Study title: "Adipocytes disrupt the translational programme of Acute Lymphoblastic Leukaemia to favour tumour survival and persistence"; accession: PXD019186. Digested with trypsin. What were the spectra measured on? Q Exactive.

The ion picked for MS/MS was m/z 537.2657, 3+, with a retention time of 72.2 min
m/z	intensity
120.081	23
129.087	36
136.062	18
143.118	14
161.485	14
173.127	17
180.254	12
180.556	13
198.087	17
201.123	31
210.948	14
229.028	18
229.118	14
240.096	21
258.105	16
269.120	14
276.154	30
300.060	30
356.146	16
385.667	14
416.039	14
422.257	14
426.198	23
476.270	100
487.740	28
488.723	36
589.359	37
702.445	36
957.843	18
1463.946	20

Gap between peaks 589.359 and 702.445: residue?
The peaks are 113.086 apart, matching leucine or isoleucine (L/I) with residue mass 113.084.

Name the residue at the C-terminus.
K (lysine).

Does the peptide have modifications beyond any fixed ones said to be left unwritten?
Yes; phosphorylation on S1.

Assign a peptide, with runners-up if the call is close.
S[Phospho]QVEQQQLITVEK (very high, 99%)

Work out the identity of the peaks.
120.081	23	?
129.087	36	?
136.062	18	?
143.118	14	?
161.485	14	?
173.127	17	?
180.254	12	?
180.556	13	?
198.087	17	b2-98
201.123	31	?
210.948	14	?
229.028	18	?
229.118	14	?
240.096	21	?
258.105	16	?
269.120	14	?
276.154	30	y2
300.060	30	?
356.146	16	?
385.667	14	?
416.039	14	?
422.257	14	?
426.198	23	b4-98
476.270	100	y4
487.740	28	?
488.723	36	?
589.359	37	y5
702.445	36	y6
957.843	18	?
1463.946	20	?

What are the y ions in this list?
y2, y4, y5 and y6.

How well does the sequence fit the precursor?
The expected m/z is 537.2659, making the error -0.5 ppm.

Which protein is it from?
ATPase family AAA domain-containing protein 2 (ATAD2, Q6PL18), residues 1302 to 1314.